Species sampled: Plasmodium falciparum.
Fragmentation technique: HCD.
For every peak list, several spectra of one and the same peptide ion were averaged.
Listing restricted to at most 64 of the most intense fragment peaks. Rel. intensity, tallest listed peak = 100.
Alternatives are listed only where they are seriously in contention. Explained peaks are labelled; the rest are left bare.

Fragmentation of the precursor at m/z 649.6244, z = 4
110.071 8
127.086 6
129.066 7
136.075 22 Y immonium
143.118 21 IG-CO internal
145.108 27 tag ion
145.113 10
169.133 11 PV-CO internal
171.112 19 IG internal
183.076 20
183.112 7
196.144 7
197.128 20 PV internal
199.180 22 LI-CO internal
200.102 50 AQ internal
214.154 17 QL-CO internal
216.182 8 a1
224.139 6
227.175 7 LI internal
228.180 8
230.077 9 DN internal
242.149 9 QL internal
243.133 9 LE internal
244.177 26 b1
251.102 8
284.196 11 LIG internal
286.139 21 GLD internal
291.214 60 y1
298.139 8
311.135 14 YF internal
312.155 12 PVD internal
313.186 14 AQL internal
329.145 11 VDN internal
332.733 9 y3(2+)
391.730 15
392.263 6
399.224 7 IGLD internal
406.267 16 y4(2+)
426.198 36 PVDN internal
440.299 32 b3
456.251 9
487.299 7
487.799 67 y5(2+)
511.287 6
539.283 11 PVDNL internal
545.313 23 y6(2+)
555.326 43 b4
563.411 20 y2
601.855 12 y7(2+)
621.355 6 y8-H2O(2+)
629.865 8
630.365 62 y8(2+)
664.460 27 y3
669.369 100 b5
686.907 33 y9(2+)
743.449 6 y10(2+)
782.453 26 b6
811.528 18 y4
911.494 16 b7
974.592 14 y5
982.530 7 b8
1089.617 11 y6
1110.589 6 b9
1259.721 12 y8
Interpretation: [+144.1021]-VPVDNLEAQLIGLDYFTK[+144.1021]K[+144.1021]
How sure: very high
Other possibilities: none
Chemical formula: C112[13C]9H195N26[15N]3O33
Bonds covered: 17 of 18
Stretches of unproven order: P2-V3